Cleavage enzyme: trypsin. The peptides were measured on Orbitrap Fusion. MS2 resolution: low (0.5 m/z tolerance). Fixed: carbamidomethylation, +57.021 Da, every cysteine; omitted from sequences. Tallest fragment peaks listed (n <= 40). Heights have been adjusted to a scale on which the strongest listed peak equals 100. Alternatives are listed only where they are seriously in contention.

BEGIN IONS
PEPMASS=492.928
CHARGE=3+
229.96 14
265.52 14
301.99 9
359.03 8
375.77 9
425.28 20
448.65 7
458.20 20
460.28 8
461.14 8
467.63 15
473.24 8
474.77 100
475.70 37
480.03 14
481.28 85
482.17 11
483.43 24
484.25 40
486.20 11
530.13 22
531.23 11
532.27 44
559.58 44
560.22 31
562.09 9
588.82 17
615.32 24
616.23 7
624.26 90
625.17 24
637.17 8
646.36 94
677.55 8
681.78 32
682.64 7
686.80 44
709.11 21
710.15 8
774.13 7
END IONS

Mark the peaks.
y6^2 375.77; y7^2 +V 425.28; y8^2 +V 474.77; y10^2 +GL 559.58; y11^2 +E 624.26; y12^2 +D 681.78; b2 +ND 229.96; b3 +E 359.03

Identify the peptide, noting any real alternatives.
NDEGLVVNTYKPK
Match probability: 99%
Lower-ranked matches: none

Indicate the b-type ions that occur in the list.
b2 and b3.

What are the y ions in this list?
y6, y7, y8, y10, y11 and y12.

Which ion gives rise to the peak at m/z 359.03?
You are looking at b3 at m/z 359.03, which corresponds to the first 3 residues (NDE), charge 1+.

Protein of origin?
Ferredoxin--NADP reductase, chloroplastic (KP509_32G074200, A0A8T2QW06), residues 87 to 99.